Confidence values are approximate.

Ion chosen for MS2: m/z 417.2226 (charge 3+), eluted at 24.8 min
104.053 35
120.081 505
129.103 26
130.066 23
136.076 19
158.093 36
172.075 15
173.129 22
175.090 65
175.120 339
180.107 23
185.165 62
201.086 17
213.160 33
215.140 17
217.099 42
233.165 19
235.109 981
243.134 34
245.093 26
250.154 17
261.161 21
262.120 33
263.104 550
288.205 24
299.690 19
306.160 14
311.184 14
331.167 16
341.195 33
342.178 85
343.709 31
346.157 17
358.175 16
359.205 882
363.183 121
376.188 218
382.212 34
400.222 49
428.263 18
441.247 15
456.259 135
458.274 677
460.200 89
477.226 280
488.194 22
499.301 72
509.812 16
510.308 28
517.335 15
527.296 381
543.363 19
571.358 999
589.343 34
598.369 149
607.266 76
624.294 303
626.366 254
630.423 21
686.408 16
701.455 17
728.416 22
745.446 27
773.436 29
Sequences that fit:
1. GRLEAVFNGMR: high, 99%
PTMs: none
Elemental formula: C53H88N18O15S
Explained intensity: 35%
Bonds covered: 7 of 10
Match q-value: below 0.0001
From protein: histidine kinase (DVU_0013, Q72G47)
Position in protein: 255-265
Neutral mass: 1248.646 Da
Ions assigned: 175.120 is y1 +R, 306.160 is y2 +M, 363.183 is y3 +G, 477.226 is y4 +N, 624.294 is y5 +F, 456.259 is b4, 527.296 is b5 +A, 626.366 is b6 +V, 773.436 is b7 +F, 158.093 is y1-NH3, 346.157 is y3-NH3, 460.200 is y4-NH3, 607.266 is y5-NH3, 428.263 is a4, 499.301 is a5, 598.369 is a6, 104.053 is immonium M, 120.081 is immonium F
Likely also present: DFLVPSR/2 at m/z 417.23, with 263.104 is b2, 359.205 is y3, 376.188 is b3, 458.274 is y4, 571.358 is y5

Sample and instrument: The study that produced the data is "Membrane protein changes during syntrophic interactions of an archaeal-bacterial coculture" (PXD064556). Organisms in this study: Nitratidesulfovibrio vulgaris str. Hildenborough and Methanococcus maripaludis S2. Experimental condition: material: whole cells; medium: CCMA medium, anaerobic, 37 °C; time: stationary phase. Protease: trypsin. Note that the data were acquired on Orbitrap Exploris 480 with HCD fragmentation.